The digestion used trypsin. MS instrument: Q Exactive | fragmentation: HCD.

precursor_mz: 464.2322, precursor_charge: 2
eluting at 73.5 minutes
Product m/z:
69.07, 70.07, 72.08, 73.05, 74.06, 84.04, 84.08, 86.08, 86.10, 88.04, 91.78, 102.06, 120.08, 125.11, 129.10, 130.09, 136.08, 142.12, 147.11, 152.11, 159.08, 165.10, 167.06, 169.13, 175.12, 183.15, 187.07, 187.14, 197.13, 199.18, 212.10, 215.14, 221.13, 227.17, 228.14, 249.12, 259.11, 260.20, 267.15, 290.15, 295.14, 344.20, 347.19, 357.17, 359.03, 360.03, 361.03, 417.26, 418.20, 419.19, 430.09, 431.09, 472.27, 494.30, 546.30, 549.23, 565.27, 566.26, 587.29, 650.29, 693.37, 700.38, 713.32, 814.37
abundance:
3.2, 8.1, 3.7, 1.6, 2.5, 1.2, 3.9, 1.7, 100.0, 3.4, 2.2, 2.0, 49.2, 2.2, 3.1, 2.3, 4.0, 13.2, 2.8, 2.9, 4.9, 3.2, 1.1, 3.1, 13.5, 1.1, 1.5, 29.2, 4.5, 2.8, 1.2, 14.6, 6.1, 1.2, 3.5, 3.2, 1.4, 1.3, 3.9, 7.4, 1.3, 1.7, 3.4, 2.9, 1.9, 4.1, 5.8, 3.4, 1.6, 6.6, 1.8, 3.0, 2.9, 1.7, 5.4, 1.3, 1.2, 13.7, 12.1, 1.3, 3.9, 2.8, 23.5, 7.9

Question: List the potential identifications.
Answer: ITFFEDR
Est. probability: 99%

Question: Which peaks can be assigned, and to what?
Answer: imm. T = 74.06; imm. E-H2O = 84.04; imm. L/I = 86.10; imm. D = 88.04; imm. E = 102.06; imm. F = 120.08; y1 = 175.12; a2 = 187.14; b2-H2O = 197.13; b2 = 215.14; int. TF-CO = 221.13; int. TF = 249.12; int. FF-CO = 267.15; y2 = 290.15; int. FF = 295.14; b3-H2O = 344.20; y5(2+) = 357.17; y3 = 419.19; y4-NH3 = 549.23; y4 = 566.26; y5 = 713.32; y6 = 814.37
Probably mixed in: RAPFDLFENRK [z=3] - y1 = 147.11; b2 = 228.14; y3 = 417.26; b4 = 472.27; y4 = 546.30; b5 = 587.29; y5 = 693.37; b6 = 700.38